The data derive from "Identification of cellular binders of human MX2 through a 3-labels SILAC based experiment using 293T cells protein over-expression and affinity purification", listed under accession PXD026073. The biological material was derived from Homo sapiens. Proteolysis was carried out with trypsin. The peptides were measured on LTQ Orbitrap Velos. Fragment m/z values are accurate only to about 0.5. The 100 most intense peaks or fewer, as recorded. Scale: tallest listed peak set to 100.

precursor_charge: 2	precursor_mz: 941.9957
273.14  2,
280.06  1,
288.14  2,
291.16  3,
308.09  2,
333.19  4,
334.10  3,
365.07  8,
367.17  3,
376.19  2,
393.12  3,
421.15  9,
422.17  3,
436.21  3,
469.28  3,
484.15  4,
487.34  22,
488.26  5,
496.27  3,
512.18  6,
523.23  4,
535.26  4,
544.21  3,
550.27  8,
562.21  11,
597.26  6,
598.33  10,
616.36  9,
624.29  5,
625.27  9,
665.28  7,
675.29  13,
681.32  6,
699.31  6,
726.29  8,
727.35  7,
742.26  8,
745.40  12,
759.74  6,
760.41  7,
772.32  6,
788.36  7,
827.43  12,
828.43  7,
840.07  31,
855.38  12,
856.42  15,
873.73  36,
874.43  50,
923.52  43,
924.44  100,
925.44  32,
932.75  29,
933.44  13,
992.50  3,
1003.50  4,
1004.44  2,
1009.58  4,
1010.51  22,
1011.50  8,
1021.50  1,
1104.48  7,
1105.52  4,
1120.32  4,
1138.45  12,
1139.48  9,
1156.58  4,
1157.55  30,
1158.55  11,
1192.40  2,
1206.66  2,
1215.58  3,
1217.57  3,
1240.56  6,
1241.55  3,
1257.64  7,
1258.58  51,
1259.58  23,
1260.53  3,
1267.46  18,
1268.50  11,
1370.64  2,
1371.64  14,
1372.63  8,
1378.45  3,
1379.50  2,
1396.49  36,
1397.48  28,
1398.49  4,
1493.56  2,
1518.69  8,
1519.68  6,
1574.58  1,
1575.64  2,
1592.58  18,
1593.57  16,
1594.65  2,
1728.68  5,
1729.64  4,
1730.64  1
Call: GFC[Carbamidomethyl]FITFK[Label:13C(6)15N(2)]EEEPVK[Label:13C(6)15N(2)]K[Label:13C(6)15N(2)]
Match confidence: confident, 99%
Competing matches: -
Modifications: carbamidomethylation on C3, a heavy SILAC label on K8, a heavy SILAC label on K14 and a heavy SILAC label on K15 | Formula: C69[13C]18H131N13[15N]6O24S | Calculated mass: 1881.9761 Da | Precursor error: +0.4 ppm | Backbone bonds with an ion: 13 of 14 | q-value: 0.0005 | Neutral mass: 1881.977 Da
Annotated peaks:
* 1258.58 = y10+
* 874.43 = y7+
* 1396.49 = b11+
* 840.07 = y13++
* 1157.55 = y9+
* 932.75 = precursor-H2O++
* 1397.48 = b11+ isotope
* 1259.58 = y10+ isotope
* 487.34 = y4+
* 1010.51 = y8+
* 1267.46 = b10+
* 1592.58 = b13+
* 1593.57 = b13+ isotope
* 856.42 = y7-H2O+
* 1371.64 = y11+
* 855.38 = b7-H2O+
* 1138.45 = b9+
* 745.40 = y6+
* 1268.50 = b10+ isotope
* 1158.55 = y9+ isotope
* 598.33 = y5-H2O+
* 625.27 = b5+
* 1139.48 = b9+ isotope
* 616.36 = y5+
* 365.07 = b3+
* 1372.63 = y11+ isotope
* 726.29 = b6+
* 1011.50 = y8+ isotope
* 1518.69 = y12+
* 512.18 = b4+
* 1519.68 = y12+ isotope
* 597.26 = a5+
* 1240.56 = y10-H2O+
* 1728.68 = b14+
* 488.26 = y4+ isotope
* 1729.64 = b14+ isotope
* 484.15 = a4+
* 469.28 = y4-H2O+
* 1378.45 = b11-H2O+
* 291.16 = y2+
* 1575.64 = b13-NH3+
* 273.14 = y2-H2O+
* 1493.56 = b12+
* 1574.58 = b13-H2O+